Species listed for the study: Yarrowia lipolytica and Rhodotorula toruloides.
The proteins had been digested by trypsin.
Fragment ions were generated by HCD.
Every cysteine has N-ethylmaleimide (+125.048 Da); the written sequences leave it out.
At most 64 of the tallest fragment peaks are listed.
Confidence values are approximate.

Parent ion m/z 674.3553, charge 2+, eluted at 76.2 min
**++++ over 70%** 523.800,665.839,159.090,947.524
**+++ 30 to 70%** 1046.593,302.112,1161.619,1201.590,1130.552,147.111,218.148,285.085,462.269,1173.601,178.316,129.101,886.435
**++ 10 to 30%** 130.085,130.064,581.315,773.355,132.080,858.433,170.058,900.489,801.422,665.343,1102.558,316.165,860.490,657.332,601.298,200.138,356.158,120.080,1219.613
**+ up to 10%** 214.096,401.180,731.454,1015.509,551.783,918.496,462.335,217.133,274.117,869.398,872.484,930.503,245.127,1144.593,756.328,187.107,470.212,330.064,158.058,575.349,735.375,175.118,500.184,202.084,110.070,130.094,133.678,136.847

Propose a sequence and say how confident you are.
WDVSERLPFAK 99%

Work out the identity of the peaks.
147.111: y1 | 218.148: y2 | 462.269: y4 | 575.349: y5 | 731.454: y6 | 860.490: y7 | 947.524: y8 | 1046.593: y9 | 523.800: y9++ | 1161.619: y10 | 581.315: y10++ | 302.112: b2 | 401.180: b3 | 773.355: b6 | 886.435: b7 | 1130.552: b9 | 1201.590: b10 | 601.298: b10++ | 129.101: y1-H2O | 130.085: y1-NH3 | 200.138: y2-H2O | 930.503: y8-NH3 | 1144.593: y10-NH3 | 756.328: b6-NH3 | 869.398: b7-NH3 | 274.117: a2 | 1102.558: a9 | 1173.601: a10 | 665.343: prec-H2O++ | 665.839: prec-NH3++ | 187.107: int. VS | 217.133: int. PF-CO | 245.127: int. PF | 316.165: int. PFA | 120.080: imm(F) | 159.090: imm(W)